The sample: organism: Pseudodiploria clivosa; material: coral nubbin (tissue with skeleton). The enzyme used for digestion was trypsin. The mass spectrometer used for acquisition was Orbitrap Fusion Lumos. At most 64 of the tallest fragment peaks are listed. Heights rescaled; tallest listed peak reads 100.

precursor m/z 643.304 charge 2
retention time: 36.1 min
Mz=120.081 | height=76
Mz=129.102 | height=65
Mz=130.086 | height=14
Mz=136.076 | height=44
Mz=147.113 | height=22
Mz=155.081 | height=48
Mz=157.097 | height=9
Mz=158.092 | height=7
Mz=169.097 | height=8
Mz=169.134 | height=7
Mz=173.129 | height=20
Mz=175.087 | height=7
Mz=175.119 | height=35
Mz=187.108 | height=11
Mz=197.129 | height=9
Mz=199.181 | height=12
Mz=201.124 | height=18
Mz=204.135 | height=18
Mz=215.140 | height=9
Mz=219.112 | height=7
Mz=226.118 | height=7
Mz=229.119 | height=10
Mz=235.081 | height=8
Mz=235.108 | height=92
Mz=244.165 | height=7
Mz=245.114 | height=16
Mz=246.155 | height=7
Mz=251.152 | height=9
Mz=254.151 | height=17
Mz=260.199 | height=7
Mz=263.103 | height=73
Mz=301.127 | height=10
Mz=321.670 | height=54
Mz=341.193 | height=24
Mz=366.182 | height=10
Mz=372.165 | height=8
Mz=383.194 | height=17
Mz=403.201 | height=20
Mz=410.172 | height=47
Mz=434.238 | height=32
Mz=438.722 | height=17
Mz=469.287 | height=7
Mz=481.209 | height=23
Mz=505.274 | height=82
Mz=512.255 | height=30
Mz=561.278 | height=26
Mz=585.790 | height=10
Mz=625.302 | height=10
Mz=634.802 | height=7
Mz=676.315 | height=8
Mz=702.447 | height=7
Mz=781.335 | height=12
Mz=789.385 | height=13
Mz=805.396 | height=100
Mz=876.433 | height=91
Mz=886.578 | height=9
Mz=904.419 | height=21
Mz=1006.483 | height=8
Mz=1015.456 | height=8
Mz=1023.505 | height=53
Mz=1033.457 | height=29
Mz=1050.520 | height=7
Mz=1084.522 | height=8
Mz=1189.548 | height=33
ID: DFFAYHASTAR - confident, 99%
Calculated monoisotopic mass: 1284.5887 Da
Share of listed intensity explained: 62%
Bond coverage: 9 of 10
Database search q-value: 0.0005
What each peak is:
120.081 Imm-F
136.076 Imm-Y
158.092 y1-17
175.119 y1
219.112 int. FA
235.108 a2
246.155 y2
263.103 b2
301.127 int. YH
321.670 y6^2
366.182 int. FFA
372.165 int. AYH
403.201 y7^2
410.172 b3
434.238 y4
438.722 y8^2
481.209 b4
505.274 y5
512.255 y9^2
585.790 y10^2
625.302 y6-17
781.335 b6
805.396 y7
876.433 y8
1006.483 y9-17
1023.505 y9